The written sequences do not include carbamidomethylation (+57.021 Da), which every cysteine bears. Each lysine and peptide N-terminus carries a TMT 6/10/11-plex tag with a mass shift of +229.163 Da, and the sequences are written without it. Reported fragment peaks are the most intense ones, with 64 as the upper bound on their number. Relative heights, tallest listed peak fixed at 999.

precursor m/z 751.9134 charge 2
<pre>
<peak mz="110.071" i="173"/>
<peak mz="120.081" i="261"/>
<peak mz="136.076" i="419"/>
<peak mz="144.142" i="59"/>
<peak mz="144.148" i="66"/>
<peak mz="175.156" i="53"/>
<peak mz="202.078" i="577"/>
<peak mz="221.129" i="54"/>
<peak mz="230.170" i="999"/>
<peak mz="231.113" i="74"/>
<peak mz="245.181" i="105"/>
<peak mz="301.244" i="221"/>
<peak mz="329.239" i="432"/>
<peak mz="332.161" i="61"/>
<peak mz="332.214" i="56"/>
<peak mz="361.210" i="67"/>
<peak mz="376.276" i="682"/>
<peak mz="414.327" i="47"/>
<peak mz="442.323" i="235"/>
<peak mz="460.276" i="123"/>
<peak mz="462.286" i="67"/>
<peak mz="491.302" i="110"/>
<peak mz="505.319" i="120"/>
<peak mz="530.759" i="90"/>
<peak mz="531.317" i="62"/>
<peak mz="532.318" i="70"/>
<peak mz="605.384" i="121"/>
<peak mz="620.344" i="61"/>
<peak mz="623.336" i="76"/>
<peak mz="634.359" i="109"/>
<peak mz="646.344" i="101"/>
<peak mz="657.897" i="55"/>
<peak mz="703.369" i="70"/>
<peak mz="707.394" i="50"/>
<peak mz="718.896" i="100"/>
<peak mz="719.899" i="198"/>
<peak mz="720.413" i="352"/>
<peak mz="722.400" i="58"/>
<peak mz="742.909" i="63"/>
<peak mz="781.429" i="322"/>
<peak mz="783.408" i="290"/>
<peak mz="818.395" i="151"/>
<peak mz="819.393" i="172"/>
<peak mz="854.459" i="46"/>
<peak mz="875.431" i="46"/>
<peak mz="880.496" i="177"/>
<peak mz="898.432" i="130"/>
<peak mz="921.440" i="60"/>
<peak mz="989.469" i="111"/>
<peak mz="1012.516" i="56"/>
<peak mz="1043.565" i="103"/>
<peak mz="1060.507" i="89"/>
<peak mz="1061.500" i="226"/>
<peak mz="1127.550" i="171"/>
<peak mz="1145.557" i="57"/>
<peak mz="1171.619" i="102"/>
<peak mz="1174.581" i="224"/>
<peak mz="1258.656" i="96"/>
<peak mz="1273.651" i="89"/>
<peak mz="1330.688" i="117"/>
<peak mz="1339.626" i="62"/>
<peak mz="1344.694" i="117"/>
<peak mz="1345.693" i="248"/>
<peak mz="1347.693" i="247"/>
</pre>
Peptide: VIYDYEDK
Certainty: very strong
Alternatives: nothing close
Modified residues: only the fixed ones
Elemental formula: C64[13C]8H109N11[15N]2O21
Calculated mass: 1501.8070 Da
Precursor error: +3.5 ppm
From protein: TonB-dependent receptor (EU348_21375, A0A411DT84)
Precursor neutral mass: 1501.812 Da
Identified fragments: 376.276 (y1); 491.302 (y2); 620.344 (y3); 783.408 (y4); 898.432 (y5); 1061.500 (y6); 1174.581 (y7); 329.239 (b1); 442.323 (b2); 605.384 (b3); 720.413 (b4); 1012.516 (b6); 1127.550 (b7); 301.244 (a1); 414.327 (a2); 742.909 (precursor-H2O 2+); 136.076 (immonium Y); 230.170 (cleaved tag)

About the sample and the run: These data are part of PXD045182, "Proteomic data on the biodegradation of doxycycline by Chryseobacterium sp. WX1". Organism(s): Chryseobacterium sp. P567. Experimental condition: strain: WX1; material: cells; time: 24 h; medium: doxycycline degradation medium. Protease for the digest: trypsin. Mass spectrometer: Orbitrap Exploris 480. Fragmentation method: HCD.